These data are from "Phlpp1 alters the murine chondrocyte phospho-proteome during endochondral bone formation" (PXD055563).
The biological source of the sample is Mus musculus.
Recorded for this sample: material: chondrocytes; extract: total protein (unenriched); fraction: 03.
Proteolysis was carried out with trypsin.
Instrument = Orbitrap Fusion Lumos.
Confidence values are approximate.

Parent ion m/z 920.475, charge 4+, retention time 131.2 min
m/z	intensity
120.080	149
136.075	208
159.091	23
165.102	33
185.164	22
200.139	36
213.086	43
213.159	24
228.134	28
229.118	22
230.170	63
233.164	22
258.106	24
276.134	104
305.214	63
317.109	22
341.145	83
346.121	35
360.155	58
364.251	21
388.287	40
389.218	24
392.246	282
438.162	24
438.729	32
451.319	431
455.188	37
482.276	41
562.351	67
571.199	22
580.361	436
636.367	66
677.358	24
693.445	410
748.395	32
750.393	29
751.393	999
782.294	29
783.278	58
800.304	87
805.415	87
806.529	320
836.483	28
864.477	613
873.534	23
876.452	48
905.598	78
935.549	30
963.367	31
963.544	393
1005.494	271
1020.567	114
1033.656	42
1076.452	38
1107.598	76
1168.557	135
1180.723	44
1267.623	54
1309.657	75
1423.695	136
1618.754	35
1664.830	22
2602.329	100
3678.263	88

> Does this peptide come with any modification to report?
Yes. To report: a TMTpro tag on the N-terminus and a TMTpro tag on K27.

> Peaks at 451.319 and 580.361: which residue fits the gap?
It works out to 129.042, which fits glutamate (E) (residue mass 129.043).

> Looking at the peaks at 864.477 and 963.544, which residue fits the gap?
It works out to 99.067, which fits valine (V) (residue mass 99.068).

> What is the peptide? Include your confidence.
[+304.2071]-SPFDIVGSSDNPDQNTEDYLFQVILEK[+304.2071] (firm)

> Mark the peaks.
751.393 b4, 864.477 b5, 580.361 y2, 451.319 y1, 693.445 y3, 963.544 b6, 806.529 y4, 392.246 b1, 136.075 Y immonium, 120.080 F immonium, 1423.695 b11, 1020.567 b7, 276.134 internal-FQ, 341.145 internal-PDQ, 905.598 y5, 1107.598 b8, 1309.657 b10, 562.351 y2-H2O, 636.367 b3, 305.214 tag ion, 360.155 internal-PFD, 1180.723 y7, 213.086 internal-PD, 1033.656 y6, 455.188 internal-NPDQ, 200.139 internal-QV-CO, 1618.754 b13-NH3, 935.549 a6, 228.134 internal-QV, 836.483 a5, 389.218 internal-LFQ, 213.159 internal-IV, 317.109 internal-SDN, 185.164 internal-IV-CO, 229.118 internal-DI, 364.251 a1

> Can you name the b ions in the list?
b1, b3, b4, b5, b6, b7, b8, b10 and b11.

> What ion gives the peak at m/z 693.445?
The peak at m/z 693.445 is y3: the last 3 residues (LEK), charge 1+.

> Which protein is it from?
Protein kinase C iota type (Prkci, Q62074), residues 450 to 476.

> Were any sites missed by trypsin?
No, none.